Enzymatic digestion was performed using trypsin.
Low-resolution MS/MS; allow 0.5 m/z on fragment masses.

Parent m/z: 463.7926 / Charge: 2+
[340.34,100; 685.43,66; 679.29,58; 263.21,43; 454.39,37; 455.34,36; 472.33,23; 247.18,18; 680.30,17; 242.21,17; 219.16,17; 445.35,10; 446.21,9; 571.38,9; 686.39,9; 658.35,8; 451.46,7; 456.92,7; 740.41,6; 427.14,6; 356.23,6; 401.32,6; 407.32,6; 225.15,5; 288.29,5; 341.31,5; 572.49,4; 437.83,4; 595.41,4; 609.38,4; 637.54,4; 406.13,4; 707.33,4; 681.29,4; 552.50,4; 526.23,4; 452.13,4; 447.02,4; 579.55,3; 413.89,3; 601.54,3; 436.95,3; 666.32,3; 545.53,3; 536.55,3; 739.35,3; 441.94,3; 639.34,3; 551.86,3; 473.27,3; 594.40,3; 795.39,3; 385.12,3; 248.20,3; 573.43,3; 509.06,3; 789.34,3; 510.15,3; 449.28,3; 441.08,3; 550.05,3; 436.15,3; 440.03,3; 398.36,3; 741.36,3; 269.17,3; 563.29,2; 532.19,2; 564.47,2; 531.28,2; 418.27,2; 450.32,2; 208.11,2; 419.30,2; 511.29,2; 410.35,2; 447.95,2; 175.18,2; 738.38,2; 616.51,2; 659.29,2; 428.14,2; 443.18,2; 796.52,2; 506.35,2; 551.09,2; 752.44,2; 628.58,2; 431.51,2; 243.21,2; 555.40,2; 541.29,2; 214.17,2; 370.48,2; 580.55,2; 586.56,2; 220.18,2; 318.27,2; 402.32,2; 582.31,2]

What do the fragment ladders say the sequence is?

The 2+ precursor at m/z 463.7926 corresponds to a neutral mass of 925.571 Da.

y-ion series, C-terminus onward, starting at 19.018 (water plus a proton):
y1 175.18: +156.16 = R
y2 288.29: +113.11 = L/I
y3 401.32: +113.03 = L/I
y4 472.33: +71.01 = A
y5 571.38: +99.05 = V
y6 685.43: +114.05 = N
Final y -> MH+: 241.15 = possibly K/Q + L/I

b series, read from the N-terminus, beginning at a proton (1.007):
b2 242.21: +241.20 = possibly K/Q + L/I
b3 356.23: +114.02 = N
b5 526.23: +170.00 = possibly A + V, or G + L/I
b6 639.34: +113.11 = L/I
What remains between the final b ion and the whole peptide (MH+, less water)? 269.23 = possibly L/I + R

From these steps alone: [241.20 Da]NVALLR. L is written for L/I.

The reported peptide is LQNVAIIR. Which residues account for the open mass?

Gap 241.20 -> LQ (241.143)
Peptide mass: 925.571 Da (calculated).

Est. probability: 99%
Matched peaks:
175.18 y1
288.29 y2
401.32 y3
472.33 y4
571.38 y5
685.43 y6
242.21 b2
356.23 b3
526.23 b5
639.34 b6
225.15 b2-NH3
402.32 y3 isotope
473.27 y4 isotope
572.49 y5 isotope
686.39 y6 isotope